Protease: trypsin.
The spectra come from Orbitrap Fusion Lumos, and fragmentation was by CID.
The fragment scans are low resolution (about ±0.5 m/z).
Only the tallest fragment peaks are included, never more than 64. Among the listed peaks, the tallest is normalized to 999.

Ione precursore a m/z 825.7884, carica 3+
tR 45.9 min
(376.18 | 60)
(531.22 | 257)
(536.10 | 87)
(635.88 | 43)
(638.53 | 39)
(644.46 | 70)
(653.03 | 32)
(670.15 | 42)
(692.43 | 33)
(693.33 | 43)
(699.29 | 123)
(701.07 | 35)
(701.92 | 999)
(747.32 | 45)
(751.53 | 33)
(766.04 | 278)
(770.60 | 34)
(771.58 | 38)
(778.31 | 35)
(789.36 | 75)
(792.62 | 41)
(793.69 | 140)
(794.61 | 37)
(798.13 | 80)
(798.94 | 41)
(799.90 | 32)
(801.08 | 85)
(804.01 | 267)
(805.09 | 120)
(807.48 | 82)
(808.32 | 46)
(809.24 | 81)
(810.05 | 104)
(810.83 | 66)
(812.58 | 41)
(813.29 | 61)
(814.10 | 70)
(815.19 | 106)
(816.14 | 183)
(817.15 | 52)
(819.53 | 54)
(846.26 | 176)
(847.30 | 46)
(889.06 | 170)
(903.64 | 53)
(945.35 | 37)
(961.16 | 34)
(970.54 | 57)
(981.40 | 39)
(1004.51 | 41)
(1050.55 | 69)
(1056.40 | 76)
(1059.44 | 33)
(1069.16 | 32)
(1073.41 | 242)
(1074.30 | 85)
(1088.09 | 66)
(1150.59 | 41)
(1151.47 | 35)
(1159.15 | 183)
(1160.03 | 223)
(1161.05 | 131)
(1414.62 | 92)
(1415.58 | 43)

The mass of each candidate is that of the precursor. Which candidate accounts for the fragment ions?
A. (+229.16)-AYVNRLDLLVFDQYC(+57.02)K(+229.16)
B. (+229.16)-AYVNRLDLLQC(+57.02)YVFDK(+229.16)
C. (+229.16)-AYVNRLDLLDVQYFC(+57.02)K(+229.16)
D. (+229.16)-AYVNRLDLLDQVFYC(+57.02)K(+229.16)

Option D: (+229.16)-AYVNRLDLLDQVFYC(+57.02)K(+229.16). Matches (b and y ions) = 10 for A, 8 for B, 13 for C and 16 for D.

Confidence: near certain, 99%
Peak labels: 376.18 -> y1; 531.22 -> b7^2; 536.10 -> y2; 644.46 -> b9^2; 699.29 -> y3; 701.92 -> b10^2; 766.04 -> b11^2; 815.19 -> b12^2 or b5-H2O; 846.26 -> y4; 847.30 -> y4 M+1; 889.06 -> b13^2; 945.35 -> y5; 970.54 -> b14^2; 1050.55 -> b15^2; 1056.40 -> y6-NH3; 1073.41 -> y6; 1074.30 -> y6 M+1; 1088.09 -> y15^2; 1414.62 -> y9; 1415.58 -> y9 M+1